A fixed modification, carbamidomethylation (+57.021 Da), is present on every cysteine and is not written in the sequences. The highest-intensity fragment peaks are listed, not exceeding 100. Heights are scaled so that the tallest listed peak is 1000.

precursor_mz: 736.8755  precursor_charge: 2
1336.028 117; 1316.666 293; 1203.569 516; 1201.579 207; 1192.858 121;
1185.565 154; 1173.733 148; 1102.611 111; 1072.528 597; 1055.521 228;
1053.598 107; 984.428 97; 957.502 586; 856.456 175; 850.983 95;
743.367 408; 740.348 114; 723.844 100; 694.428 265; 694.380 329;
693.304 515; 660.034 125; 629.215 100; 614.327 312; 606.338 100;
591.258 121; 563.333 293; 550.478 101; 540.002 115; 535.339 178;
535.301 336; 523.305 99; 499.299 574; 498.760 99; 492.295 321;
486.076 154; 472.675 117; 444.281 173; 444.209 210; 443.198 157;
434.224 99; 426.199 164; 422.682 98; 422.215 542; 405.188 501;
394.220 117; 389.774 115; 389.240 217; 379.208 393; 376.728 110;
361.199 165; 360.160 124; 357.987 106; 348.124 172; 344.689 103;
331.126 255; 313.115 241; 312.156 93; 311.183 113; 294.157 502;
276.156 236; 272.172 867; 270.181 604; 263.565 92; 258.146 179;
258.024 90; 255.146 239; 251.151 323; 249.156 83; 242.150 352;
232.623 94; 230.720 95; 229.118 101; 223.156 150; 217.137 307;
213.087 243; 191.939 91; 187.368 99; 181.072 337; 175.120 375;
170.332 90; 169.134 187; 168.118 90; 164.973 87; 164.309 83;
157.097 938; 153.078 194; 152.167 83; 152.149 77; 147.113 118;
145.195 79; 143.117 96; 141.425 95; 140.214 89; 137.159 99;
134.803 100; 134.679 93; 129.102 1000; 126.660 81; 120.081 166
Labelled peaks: [(175.120, "y1"), (272.172, "y2"), (499.299, "y4"), (614.327, "y5"), (743.367, "y6"), (856.456, "y7"), (957.502, "y8"), (1072.528, "y9"), (1203.569, "y10"), (1316.666, "y11"), (157.097, "b1"), (270.181, "b2"), (1201.579, "b10"), (255.146, "y2-NH3"), (1185.565, "y10-H2O"), (129.102, "a1"), (348.124, "internal MDT"), (360.160, "internal LMD")]
Hits:
1. [Carbamyl]-ILMDTLEDNIPR	near certain
Formula: C62H105N17O22S
Error: +1.6 ppm
Intensity explained: 37%
Bond coverage: 10 of 11
From protein: Host cell factor 1 (HCFC1, P51610)
Species: Homo sapiens
Precursor neutral mass: 1471.736 Da

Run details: Sample source (organism): Homo sapiens. Sample conditions: clinical group: histologically normal; time: adult; material: CD4+ T cells; extract: basic reversed-phase peptide fractionation; method: basic reversed-phase fractionation, LTQ Orbitrap Elite; fraction: 10. Tandem mass spectra were obtained by HCD.